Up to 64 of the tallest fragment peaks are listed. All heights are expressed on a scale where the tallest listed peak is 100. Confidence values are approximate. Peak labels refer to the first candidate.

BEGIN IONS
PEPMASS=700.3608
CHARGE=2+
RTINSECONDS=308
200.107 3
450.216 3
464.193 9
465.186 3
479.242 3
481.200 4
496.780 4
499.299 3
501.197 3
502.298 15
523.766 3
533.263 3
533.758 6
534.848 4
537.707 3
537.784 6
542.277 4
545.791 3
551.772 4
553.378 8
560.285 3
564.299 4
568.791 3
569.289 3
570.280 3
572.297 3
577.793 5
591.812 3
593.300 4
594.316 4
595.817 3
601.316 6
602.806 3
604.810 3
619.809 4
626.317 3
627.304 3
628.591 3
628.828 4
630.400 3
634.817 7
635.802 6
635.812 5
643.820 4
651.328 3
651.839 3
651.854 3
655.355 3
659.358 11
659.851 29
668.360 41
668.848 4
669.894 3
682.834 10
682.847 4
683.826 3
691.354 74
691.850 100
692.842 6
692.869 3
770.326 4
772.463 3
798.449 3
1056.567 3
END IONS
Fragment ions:
- b(2), 200.11
- b(5)-NH3, 464.19
- y(5), 502.30
- b(11)-H2O 2+, 533.26
- b(11)-NH3 2+, 533.76
- b(11) 2+, 542.28
- b(12)-H2O 2+, 568.79
- b(12)-NH3 2+, 569.29
- y(11) 2+, 572.30
- b(12) 2+, 577.79
- y(12)-H2O 2+, 591.81
- y(6), 630.40
- b(13) 2+, 634.82
- p-CH4SO 2+, 668.36
- p-H2O 2+, 691.35
- p-NH3 2+, 691.85
- b(8), 770.33
- y(8), 772.46
- y(10), 1056.57
Peptide candidates:
1. QAGSHM[+15.9949]AAKGKANL (confidence 99%)
Elemental formula: C57H98N20O19S; Matched intensity: 58%; Backbone bonds with an ion: 9 of 13; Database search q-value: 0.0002; From protein: Catalase (Cat, P24270); Species: Mus musculus; Order not shown by the fragments: Q1-A2, H5-M6, G10-K11

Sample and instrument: The biological source of the sample is Mus musculus. Recorded for this sample: material: liver; extract: endogenous peptide extract. The peptides under study were measured in the absence of a protease digestion step. Note that the instrument was timsTOF HT.